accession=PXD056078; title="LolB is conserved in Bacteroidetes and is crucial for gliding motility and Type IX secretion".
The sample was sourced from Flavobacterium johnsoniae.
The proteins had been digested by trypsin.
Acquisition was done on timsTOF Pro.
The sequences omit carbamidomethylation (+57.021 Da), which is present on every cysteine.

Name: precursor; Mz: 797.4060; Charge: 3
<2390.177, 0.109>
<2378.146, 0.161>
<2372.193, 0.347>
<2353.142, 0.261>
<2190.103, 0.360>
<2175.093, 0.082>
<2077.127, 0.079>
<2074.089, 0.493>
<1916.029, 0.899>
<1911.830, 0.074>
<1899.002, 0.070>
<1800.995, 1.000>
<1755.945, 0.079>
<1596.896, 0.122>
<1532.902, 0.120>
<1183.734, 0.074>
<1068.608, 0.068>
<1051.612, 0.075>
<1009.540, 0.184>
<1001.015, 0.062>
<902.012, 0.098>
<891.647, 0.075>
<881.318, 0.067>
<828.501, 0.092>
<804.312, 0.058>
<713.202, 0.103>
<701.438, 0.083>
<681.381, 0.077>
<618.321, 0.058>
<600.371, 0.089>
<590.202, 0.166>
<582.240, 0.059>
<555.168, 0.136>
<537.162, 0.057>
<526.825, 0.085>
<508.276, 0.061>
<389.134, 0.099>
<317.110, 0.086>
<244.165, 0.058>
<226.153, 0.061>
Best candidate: SNDGTDPNGFGFIQLQVDLKPK
Probability: 90%
Modified residues: none
Molecular formula: C106H164N28O35
Calculated monoisotopic mass: 2389.1914 Da
Error: +2.0 ppm
Bond coverage: 6 of 21
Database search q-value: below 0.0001
Observed mass: 2389.196 Da
Residues the ladder does not order: S1-D3, G4-T5, P7-G9, F10-V17, D18-K20, P21-K22
Marked peaks:
<2390.177, 0.109> ?
<2378.146, 0.161> ?
<2372.193, 0.347> ?
<2353.142, 0.261> ?
<2190.103, 0.360> ?
<2175.093, 0.082> ?
<2077.127, 0.079> ?
<2074.089, 0.493> y19
<1916.029, 0.899> y17
<1911.830, 0.074> ?
<1899.002, 0.070> y17-NH3
<1800.995, 1.000> y16
<1755.945, 0.079> ?
<1596.896, 0.122> ?
<1532.902, 0.120> y13
<1183.734, 0.074> ?
<1068.608, 0.068> ?
<1051.612, 0.075> y9-NH3
<1009.540, 0.184> ?
<1001.015, 0.062> ?
<902.012, 0.098> ?
<891.647, 0.075> ?
<881.318, 0.067> ?
<828.501, 0.092> ?
<804.312, 0.058> ?
<713.202, 0.103> ?
<701.438, 0.083> ?
<681.381, 0.077> ?
<618.321, 0.058> ?
<600.371, 0.089> y5
<590.202, 0.166> b6
<582.240, 0.059> ?
<555.168, 0.136> ?
<537.162, 0.057> ?
<526.825, 0.085> ?
<508.276, 0.061> ?
<389.134, 0.099> ?
<317.110, 0.086> b3
<244.165, 0.058> y2
<226.153, 0.061> y2-H2O